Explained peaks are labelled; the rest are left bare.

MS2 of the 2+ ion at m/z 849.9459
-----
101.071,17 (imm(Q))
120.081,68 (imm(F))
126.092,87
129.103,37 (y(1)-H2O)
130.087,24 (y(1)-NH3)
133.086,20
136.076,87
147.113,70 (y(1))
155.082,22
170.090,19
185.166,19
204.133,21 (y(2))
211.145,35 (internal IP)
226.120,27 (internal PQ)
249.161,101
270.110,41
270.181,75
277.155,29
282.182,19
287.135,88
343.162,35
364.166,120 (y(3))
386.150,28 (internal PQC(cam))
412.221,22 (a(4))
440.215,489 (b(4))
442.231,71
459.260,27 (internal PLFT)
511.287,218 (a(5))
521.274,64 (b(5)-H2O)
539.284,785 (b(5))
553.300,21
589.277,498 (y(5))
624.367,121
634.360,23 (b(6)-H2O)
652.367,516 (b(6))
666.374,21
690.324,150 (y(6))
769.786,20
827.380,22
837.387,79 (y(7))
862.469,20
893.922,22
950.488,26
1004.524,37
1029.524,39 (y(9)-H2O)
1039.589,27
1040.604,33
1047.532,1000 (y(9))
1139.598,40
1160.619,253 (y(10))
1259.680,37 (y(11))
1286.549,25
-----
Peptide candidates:
* (ac)-PGDKVIPLFTPQC(cam)GK, probability 85%
* PGDK(ac)VIPLFTPQC(cam)GK, probability 15%
PTMs: acetylation on the N-terminus and carbamidomethylation on C13; Monoisotopic mass: 1697.8811 Da; Mass error: -2.3 ppm; Cleavages seen: 9 of 14; Neutral mass: 1697.877 Da

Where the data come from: Sample: Homo sapiens. The sample: method: Q Exactive, LC-MS/MS. Enzymatic digestion was performed using trypsin. MS2 fragmentation method: HCD.